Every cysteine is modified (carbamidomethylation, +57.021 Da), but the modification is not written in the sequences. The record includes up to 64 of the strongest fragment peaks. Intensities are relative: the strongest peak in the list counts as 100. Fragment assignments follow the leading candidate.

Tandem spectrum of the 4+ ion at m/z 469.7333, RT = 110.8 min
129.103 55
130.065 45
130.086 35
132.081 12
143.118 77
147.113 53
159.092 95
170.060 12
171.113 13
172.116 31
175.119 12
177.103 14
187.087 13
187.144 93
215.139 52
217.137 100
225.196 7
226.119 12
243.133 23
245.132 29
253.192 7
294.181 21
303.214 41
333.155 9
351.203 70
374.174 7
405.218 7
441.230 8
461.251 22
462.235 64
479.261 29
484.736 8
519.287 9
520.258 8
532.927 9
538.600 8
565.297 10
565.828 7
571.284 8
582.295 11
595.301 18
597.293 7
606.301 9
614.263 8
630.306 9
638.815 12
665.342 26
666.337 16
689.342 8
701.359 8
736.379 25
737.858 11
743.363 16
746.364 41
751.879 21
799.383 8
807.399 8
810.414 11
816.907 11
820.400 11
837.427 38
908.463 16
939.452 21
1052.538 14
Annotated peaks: y1 +K at 147.113; y2 +F at 294.181; y3 +G at 351.203; y4 +Q at 479.261; y5 +W at 665.342; y6 +A at 736.379; y7 +T at 837.427; y8 +A at 908.463; y12²⁺ at 701.359; y13²⁺ +T at 751.879; y15³⁺ +LE at 582.295; b2 +ML at 245.132; b3 +E at 374.174; b8²⁺ at 484.736; b9²⁺ +A at 520.258; b11²⁺ +TA at 606.301; y1-H2O at 129.103; y1-NH3 at 130.086; y4-H2O at 461.251; y4-NH3 at 462.235; y7-NH3 at 820.400; y10-H2O²⁺ at 571.284; y13-NH3²⁺ at 743.363; y14-H2O²⁺ at 807.399; b11-H2O²⁺ at 597.293; a2 at 217.137; int(LE-CO) at 215.139; int(LE) at 243.133; int(QGF) at 333.155; Imm-W at 159.092
Peptide call: MLETNKNHATAWQGFK, very high, 99%
Precursor mass error: -3.0 ppm | Share of listed intensity explained: 58% | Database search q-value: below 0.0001 | Protein's organism: Staphylococcus aureus | Precursor neutral mass: 1874.904 Da

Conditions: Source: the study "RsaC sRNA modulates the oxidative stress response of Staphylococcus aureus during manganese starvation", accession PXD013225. The sample comes from Staphylococcus aureus. The sample: material: cytoplasmic proteins; method: label-free nanoLC-MS/MS. Enzyme used for proteolysis: trypsin.